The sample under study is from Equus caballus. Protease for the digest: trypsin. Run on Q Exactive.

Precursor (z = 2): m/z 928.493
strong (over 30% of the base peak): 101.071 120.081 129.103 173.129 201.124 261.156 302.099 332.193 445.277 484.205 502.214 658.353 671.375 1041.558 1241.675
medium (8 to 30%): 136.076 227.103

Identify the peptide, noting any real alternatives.
SLDDALSLLEQPELANK, 0.99

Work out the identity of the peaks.
101.07 -> imm. Q, 129.10 -> y1-H2O, 173.13 -> a2, 201.12 -> b2, 227.10 -> PE internal, 261.16 -> y2, 302.10 -> DDA internal, 332.19 -> y3, 445.28 -> y4, 484.21 -> b5-H2O, 502.21 -> b5, 671.38 -> y6, 1041.56 -> y9, 1241.68 -> y11

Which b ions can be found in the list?
b2 and b5.

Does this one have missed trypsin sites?
None were missed.

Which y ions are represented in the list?
y2, y3, y4, y6, y9 and y11.

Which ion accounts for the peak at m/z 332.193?
m/z 332.193 = y3; the last 3 residues (ANK), charge 1+.